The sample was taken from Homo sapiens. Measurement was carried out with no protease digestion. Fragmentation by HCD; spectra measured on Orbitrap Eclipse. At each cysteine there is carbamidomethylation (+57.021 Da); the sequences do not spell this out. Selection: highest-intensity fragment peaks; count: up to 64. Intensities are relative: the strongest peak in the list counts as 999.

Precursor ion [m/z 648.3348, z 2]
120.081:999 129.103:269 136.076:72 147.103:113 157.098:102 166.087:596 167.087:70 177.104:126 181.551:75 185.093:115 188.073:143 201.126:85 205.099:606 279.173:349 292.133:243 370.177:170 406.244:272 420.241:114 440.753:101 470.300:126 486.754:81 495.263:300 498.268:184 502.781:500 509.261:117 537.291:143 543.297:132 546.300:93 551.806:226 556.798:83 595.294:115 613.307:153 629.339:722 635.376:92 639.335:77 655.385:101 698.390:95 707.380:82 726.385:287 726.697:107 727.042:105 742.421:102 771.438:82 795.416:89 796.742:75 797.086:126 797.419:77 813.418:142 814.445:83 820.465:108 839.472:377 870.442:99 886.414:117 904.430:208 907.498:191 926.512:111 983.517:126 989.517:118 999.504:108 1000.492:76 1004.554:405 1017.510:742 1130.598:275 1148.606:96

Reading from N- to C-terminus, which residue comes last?
F, phenylalanine.

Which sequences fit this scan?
{"FGSPSGQKDLLF": "secure, 99%"}

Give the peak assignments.
mz,ion
166.09,y1 +F
279.17,y2 +L
820.47,y7
907.50,y8 +S
1004.55,y9 +P
502.78,y9(2+)
546.30,y10(2+) +S
1148.61,y11 +G
205.10,b2 +FG
292.13,b3 +S
904.43,b9
1017.51,b10 +L
509.26,b10(2+)
1130.60,b11 +L
537.29,y10-H2O(2+)
886.41,b9-H2O
999.50,b10-H2O
1000.49,b10-NH3
556.80,b11-H2O(2+)
177.10,a2
989.52,a10
639.34,precursor-H2O(2+)
157.10,int. SP-CO
185.09,int. SP
370.18,int. PSGQ
470.30,int. KDLL
120.08,imm(F)

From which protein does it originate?
Lactotransferrin (LTF, P02788), residues 308 to 319.

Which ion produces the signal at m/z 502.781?
m/z 502.781 is assigned as y9(2+), that is, the last 9 residues (PSGQKDLLF), charge 2+.